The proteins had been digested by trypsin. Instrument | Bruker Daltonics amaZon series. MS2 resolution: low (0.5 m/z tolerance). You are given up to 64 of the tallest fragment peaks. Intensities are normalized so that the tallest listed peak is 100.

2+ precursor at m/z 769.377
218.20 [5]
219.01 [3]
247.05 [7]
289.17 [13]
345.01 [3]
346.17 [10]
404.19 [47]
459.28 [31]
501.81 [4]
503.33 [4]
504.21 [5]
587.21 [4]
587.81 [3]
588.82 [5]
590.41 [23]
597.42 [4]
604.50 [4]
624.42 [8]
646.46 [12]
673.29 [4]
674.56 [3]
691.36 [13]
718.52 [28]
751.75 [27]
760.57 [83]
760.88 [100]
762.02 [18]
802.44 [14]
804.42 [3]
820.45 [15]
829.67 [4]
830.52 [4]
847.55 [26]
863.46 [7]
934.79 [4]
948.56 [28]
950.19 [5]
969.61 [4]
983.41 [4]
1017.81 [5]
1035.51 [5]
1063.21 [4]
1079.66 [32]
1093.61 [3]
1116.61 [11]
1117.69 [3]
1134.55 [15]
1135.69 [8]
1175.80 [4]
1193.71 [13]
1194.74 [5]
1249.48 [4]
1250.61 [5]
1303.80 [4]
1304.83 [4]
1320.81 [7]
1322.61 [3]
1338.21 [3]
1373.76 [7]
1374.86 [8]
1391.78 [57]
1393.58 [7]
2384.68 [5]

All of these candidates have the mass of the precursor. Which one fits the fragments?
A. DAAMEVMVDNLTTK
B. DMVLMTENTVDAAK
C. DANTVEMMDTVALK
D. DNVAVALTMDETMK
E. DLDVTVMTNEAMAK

It's B: DMVLMTENTVDAAK.

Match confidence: 0.99
Peak assignments: 218.20 is y2, 247.05 is b2, 289.17 is y3, 346.17 is b3, 404.19 is y4, 459.28 is b4, 503.33 is y5, 590.41 is b5, 604.50 is y6, 646.46 is y12^2, 673.29 is b6-H2O, 691.36 is b6, 718.52 is y7, 760.57 is precursor-H2O^2, 802.44 is b7-H2O, 820.45 is b7, 829.67 is y8-H2O, 847.55 is y8, 948.56 is y9, 1035.51 is b9, 1079.66 is y10, 1116.61 is b10-H2O, 1134.55 is b10, 1135.69 is b10 M+1, 1175.80 is y11-NH3, 1249.48 is b11, 1303.80 is b12-NH3, 1304.83 is b12-NH3 M+1, 1320.81 is b12, 1373.76 is b13-H2O, 1374.86 is b13-NH3, 1391.78 is b13